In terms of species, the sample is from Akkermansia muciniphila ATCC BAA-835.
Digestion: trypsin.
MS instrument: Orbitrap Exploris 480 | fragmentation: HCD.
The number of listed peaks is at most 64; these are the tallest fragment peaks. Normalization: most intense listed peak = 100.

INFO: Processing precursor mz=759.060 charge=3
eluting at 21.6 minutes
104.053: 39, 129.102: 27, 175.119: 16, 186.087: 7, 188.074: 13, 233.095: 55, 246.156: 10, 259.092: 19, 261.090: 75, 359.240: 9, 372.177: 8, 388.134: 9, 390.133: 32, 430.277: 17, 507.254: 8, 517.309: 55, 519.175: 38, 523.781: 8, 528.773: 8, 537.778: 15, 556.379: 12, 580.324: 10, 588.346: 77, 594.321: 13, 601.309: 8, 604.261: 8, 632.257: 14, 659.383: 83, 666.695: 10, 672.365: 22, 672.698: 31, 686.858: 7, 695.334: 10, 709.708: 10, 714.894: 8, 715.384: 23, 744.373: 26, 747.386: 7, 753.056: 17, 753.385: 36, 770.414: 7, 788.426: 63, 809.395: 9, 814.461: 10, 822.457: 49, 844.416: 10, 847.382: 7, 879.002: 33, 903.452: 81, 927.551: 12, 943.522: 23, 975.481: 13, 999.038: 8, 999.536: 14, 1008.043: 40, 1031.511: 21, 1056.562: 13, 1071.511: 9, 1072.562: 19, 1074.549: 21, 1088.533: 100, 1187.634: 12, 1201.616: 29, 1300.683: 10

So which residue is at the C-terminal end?
That is arginine (R).

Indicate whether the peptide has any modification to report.
No modifications to list.

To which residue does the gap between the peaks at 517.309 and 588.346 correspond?
Gap: 71.037 | Match: alanine (A) | Residue mass: 71.037

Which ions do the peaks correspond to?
{"immonium M": 104.053, "y1": 175.119, "int. GQ": 186.087, "a2": 233.095, "y2": 246.156, "int. EE": 259.092, "b2": 261.090, "y3": 359.240, "int. EEL": 372.177, "int. EEE": 388.134, "b3": 390.133, "y4": 430.277, "y10-H2O^2": 507.254, "y5": 517.309, "b4": 519.175, "b9-H2O^2": 528.773, "b9^2": 537.778, "y6": 588.346, "b10^2": 594.321, "y12^2": 601.309, "a5": 604.261, "b5": 632.257, "y7": 659.383, "y19^3": 672.365, "y19^3 13C": 672.698, "b12^2": 686.858, "y14^2": 714.894, "b13^2": 744.373, "parent-H2O^3": 753.056, "parent-NH3^3": 753.385, "y8-H2O": 770.414, "y8": 788.426, "y16^2": 822.457, "b15^2": 844.416, "b7": 847.382, "y17^2": 879.002, "y9": 903.452, "y18^2": 943.522, "b8": 975.481, "y19-H2O^2": 999.038, "y19-NH3^2": 999.536, "y19^2": 1008.043, "y10": 1031.511, "y11-NH3": 1071.511, "y20^2": 1072.562, "b9": 1074.549, "y11": 1088.533, "b10": 1187.634, "y12": 1201.616, "y13": 1300.683}

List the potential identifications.
MEEELKSKVIGQDEAASAIAR (firm)